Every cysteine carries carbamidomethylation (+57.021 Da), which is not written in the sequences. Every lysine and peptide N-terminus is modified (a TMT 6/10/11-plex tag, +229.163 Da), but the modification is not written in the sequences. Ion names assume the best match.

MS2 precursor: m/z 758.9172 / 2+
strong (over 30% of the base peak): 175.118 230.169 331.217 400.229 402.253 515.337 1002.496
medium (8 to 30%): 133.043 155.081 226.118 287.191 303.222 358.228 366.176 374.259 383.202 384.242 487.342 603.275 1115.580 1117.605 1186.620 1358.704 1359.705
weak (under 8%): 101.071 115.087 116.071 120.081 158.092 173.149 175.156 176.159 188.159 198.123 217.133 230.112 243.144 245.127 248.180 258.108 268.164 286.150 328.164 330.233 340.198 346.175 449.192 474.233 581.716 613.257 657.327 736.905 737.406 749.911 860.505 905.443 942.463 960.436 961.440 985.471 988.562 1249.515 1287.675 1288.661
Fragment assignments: 175.118 (y1 +R); 400.229 (y3 +PQ); 657.327 (y5 +QE); 905.443 (y7 +FT); 1002.496 (y8 +P); 1115.580 (y9 +I); 1186.620 (y10 +A); 331.217 (b1 +T); 402.253 (b2 +A); 515.337 (b3 +I); 860.505 (b6 +PFT); 988.562 (b7 +Q); 1117.605 (b8 +E); 158.092 (y1-NH3); 286.150 (y2-NH3); 383.202 (y3-NH3); 985.471 (y8-NH3); 384.242 (b2-H2O); 303.222 (a1); 374.259 (a2); 487.342 (a3); 749.911 (p-H2O 2+); 198.123 (internal PQ-CO); 217.133 (internal PF-CO); 226.118 (internal PQ); 230.112 (internal TQ); 245.127 (internal PF); 258.108 (internal QE); 328.164 (internal PFT-H2O); 346.175 (internal PFT); 474.233 (internal PFTQ); 603.275 (internal PFTQE); 101.071 (immonium Q); 120.081 (immonium F); 230.169 (cleaved tag)
Putative peptide: TAIPFTQEPQR
How sure: confident
Mods: only the fixed ones
Molecular formula: C65[13C]4H110N17[15N]O20
Error: -3.3 ppm
Explained intensity: 77%
Bond coverage: 8 of 10
Protein match: Cytoplasmic FMR1-interacting protein 2 (Cyfip2, Q5SQX6)
Position in protein: 866-876
Stretches of unproven order: F5-T6, P9-Q10

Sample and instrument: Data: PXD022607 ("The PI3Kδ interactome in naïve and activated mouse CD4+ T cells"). Taxonomy: Mus musculus. Experimental condition: material: CD4+ T cell blasts; extract: streptavidin affinity purification; mixed: p110δ-AviTag vs control pull-down, unstimulated vs TCR-stimulated. The proteins underwent trypsin digestion. How were the spectra acquired? On Q Exactive Plus, using HCD.